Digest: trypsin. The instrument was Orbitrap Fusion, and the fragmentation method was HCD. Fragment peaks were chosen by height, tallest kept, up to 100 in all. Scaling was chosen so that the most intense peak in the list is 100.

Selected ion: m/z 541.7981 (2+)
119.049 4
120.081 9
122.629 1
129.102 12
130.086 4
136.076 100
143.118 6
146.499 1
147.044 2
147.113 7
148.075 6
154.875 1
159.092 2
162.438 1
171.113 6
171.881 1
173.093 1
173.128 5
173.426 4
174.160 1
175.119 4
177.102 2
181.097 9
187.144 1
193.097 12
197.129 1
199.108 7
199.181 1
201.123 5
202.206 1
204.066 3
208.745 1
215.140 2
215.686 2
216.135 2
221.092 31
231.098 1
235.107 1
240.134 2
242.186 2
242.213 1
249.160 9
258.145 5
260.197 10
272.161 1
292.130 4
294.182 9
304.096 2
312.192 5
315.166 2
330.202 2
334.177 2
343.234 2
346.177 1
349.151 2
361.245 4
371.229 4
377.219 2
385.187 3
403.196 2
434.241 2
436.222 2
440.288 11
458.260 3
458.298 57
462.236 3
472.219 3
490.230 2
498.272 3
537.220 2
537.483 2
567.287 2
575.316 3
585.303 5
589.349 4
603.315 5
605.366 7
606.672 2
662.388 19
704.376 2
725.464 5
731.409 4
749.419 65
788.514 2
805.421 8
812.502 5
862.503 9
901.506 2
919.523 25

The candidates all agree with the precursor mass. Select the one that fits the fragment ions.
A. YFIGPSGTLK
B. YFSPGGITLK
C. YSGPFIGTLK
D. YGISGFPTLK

Option D.

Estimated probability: 99%
Peak assignments:
120.081,immonium F
129.102,y1-H2O
130.086,y1-NH3
136.076,immonium Y
143.118,internal-GI-CO
147.113,y1
171.113,internal-GI
173.128,internal-IS-CO
181.097,internal-PT-H2O
187.144,internal-TL-CO
193.097,a2
197.129,internal-TL-H2O
199.108,internal-PT
201.123,internal-IS
215.140,internal-TL
221.092,b2
240.134,internal-GIS-H2O
242.186,y2-H2O
258.145,internal-GIS
260.197,y2
292.130,internal-SGF
294.182,y5-H2O^2
312.192,internal-PTL
315.166,internal-GISG
334.177,b3
343.234,y3-H2O
346.177,internal-FPT
361.245,y3
403.196,b4-H2O
440.288,y4-H2O
458.298,y4
605.366,y5
662.388,y6
731.409,y7-H2O
749.419,y7
862.503,y8
901.506,y9-H2O
919.523,y9